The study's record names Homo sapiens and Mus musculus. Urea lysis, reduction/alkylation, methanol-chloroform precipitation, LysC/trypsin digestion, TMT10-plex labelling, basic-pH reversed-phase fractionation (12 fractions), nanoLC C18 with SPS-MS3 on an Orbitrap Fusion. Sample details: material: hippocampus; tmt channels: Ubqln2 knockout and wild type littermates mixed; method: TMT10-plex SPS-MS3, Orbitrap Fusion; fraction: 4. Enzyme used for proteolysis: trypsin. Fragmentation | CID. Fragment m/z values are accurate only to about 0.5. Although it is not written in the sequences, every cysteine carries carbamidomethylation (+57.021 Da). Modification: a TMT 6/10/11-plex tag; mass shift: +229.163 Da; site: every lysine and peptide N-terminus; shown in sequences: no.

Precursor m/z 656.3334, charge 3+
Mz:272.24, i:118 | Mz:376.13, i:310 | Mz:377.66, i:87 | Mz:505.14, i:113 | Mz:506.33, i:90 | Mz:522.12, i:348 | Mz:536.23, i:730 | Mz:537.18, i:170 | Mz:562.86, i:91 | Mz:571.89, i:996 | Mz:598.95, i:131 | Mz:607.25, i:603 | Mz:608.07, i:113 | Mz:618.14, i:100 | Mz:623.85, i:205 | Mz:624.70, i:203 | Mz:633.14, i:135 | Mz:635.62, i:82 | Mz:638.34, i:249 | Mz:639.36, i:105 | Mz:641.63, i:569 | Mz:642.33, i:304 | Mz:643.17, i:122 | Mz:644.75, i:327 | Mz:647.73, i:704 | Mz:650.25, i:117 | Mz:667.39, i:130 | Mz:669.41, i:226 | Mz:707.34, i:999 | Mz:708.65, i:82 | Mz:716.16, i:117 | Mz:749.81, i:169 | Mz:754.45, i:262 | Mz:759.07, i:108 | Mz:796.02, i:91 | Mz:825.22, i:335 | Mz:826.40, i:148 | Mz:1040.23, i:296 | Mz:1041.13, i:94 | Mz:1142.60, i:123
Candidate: NSQQNNQVASMCK - 90%
Elemental formula: C73[13C]8H137N23[15N]2O27S2; Monoisotopic mass: 1965.9766 Da; Precursor mass error: +0.9 ppm; Bond coverage: 6 of 12; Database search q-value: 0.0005; Source protein: Glomulin (Glmn, Q8BZM1); Residues: 524-536; Protein's organism: Mus musculus; Observed mass: 1965.978 Da; Residues the ladder does not order: N1-Q7
Marked peaks:
m/z 376.13: y1
m/z 536.23: y2
m/z 667.39: y3
m/z 754.45: y4
m/z 377.66: y4²⁺
m/z 825.22: y5
m/z 522.12: b7²⁺
m/z 1142.60: b8
m/z 571.89: b8²⁺
m/z 607.25: b9²⁺
m/z 716.16: b11²⁺
m/z 669.41: b4-H2O
m/z 562.86: b8-H2O²⁺
m/z 707.34: b11-H2O²⁺
m/z 537.18: y2 iso1
m/z 826.40: y5 iso1